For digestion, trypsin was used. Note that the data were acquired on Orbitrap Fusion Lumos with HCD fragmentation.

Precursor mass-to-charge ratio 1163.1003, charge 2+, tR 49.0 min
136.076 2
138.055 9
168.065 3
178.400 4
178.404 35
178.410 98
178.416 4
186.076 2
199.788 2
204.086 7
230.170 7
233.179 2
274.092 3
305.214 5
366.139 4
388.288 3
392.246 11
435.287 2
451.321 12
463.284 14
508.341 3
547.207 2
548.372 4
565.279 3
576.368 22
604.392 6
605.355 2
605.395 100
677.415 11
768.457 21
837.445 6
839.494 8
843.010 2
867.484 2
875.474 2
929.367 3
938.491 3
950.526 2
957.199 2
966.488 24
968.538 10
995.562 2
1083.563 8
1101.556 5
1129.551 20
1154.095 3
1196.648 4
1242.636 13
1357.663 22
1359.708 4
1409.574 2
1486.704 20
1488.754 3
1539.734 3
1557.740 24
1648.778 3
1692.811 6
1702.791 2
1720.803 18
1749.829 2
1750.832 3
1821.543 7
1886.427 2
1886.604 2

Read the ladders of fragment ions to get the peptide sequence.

A precursor at m/z 1163.1003 with charge 2+ means a neutral mass of 2324.186 Da.

y ions, from the C-terminus, starting at water plus a proton (19.018):
y1 451.321: +432.303 = K(+304.21)
y2 508.341: +57.020 = G
y3 605.395: +97.054 = P
y4 768.457: +163.062 = Y
y5 839.494: +71.037 = A
y6 968.538: +129.044 = E
y7 1083.563: +115.025 = D
y8 1196.648: +113.085 = L/I
y9 1359.708: +163.060 = Y
y10 1488.754: +129.046 = E
y11 1648.778: +160.024 = C(+57.02)
y12 1749.829: +101.051 = T
What remains between the final y ion and the whole peptide (MH+)? 575.36 = an unassigned stretch

The b series goes from the N-terminus, and its starting value is a proton (1.007):
b1 392.246: +391.239 = S with the terminal +304.21
b2 463.284: +71.038 = A
b3 576.368: +113.084 = L/I
b4 677.415: +101.047 = T
b5 837.445: +160.030 = C(+57.02)
b6 966.488: +129.043 = E
b7 1129.551: +163.063 = Y
b8 1242.636: +113.085 = L/I
b9 1357.663: +115.027 = D
b10 1486.704: +129.041 = E
b11 1557.740: +71.036 = A
b12 1720.803: +163.063 = Y
Whole peptide (MH+, less water) minus the last b ion: 586.38 = an unassigned stretch

The peptide in the match is (+304.21)-SAITC(+57.02)EYLDEAYPGK(+304.21), at 2324.186 Da by calculation. The masses do not tell L from I, so that choice is not read from the ladders.

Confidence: 99%
Fragment assignments:
451.321: y1
508.341: y2
605.395: y3
768.457: y4
839.494: y5
968.538: y6
1083.563: y7
1196.648: y8
1359.708: y9
1488.754: y10
1648.778: y11
1749.829: y12
392.246: b1
463.284: b2
576.368: b3
677.415: b4
837.445: b5
966.488: b6
1129.551: b7
1242.636: b8
1357.663: b9
1486.704: b10
1557.740: b11
1720.803: b12
950.526: y6-H2O
1539.734: b11-H2O
1702.791: b12-H2O
435.287: a2
548.372: a3
938.491: a6
1101.556: a7
1692.811: a12
1154.095: precursor-H2O++
136.076: imm(Y)
305.214: whole tag
1750.832: y12 13C